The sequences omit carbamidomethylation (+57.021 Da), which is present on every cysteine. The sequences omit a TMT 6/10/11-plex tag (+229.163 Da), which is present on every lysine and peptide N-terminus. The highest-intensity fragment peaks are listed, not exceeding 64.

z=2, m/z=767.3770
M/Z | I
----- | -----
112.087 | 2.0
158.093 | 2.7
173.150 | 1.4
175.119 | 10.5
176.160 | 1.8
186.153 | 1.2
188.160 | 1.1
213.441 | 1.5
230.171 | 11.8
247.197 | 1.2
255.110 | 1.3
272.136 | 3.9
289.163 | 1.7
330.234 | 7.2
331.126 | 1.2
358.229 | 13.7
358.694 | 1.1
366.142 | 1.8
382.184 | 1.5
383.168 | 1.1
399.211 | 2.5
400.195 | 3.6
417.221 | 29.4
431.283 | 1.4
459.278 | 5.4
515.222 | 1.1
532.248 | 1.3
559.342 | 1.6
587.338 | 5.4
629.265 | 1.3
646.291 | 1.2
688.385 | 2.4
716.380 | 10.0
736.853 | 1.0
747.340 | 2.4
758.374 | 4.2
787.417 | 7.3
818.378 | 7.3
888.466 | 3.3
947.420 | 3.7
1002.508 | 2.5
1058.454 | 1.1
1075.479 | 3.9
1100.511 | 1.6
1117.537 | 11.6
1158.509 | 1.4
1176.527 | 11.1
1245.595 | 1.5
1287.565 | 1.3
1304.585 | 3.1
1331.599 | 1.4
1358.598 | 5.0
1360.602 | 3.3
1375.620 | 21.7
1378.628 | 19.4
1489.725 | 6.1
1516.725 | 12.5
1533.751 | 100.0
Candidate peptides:
* QTQEATNDQNR - 0.99
Mods: only the fixed ones | Theoretical neutral mass: 1532.7382 Da | Backbone bonds with an ion: 10 of 10 | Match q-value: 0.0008 | Protein match: Cornulin (CRNN, Q9UBG3) | Protein's organism: Homo sapiens | Measured neutral mass: 1532.739 Da | Residues the ladder does not order: none
Identified fragments: y1 +R (175.119) | y2 +N (289.163) | y3 +Q (417.221) | y4 +D (532.248) | y5 +N (646.291) | y6 +T (747.340) | y7 +A (818.378) | y8 +E (947.420) | y9 +Q (1075.479) | y10 +T (1176.527) | b1 +Q (358.229) | b2 +T (459.278) | b3 +Q (587.338) | b4 +E (716.380) | b5 +A (787.417) | b6 +T (888.466) | b7 +N (1002.508) | b8 +D (1117.537) | b9 +Q (1245.595) | y1-NH3 (158.093) | y2-NH3 (272.136) | y3-H2O (399.211) | y3-NH3 (400.195) | y4-NH3 (515.222) | y5-NH3 (629.265) | y9-NH3 (1058.454) | y10-H2O (1158.509) | b8-NH3 (1100.511) | a1 (330.234) | a2 (431.283) | a3 (559.342) | a4 (688.385) | precursor-H2O^2 (758.374) | precursor (1533.751) | int. TND (331.126) | R-NH3 immonium (112.087) | whole tag (230.171)

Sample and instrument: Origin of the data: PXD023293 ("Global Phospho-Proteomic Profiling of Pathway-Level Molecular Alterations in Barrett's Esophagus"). Sampled organism(s): Homo sapiens. Sample conditions: material: esophageal biopsy; multiplexed: Barrett's esophagus, paired adjacent normal and non-Barrett's control biopsies. Proteins were proteolysed with trypsin. The instrument used was Q Exactive HF-X. Fragments with a clear isotope pattern were recalculated as singly charged ions.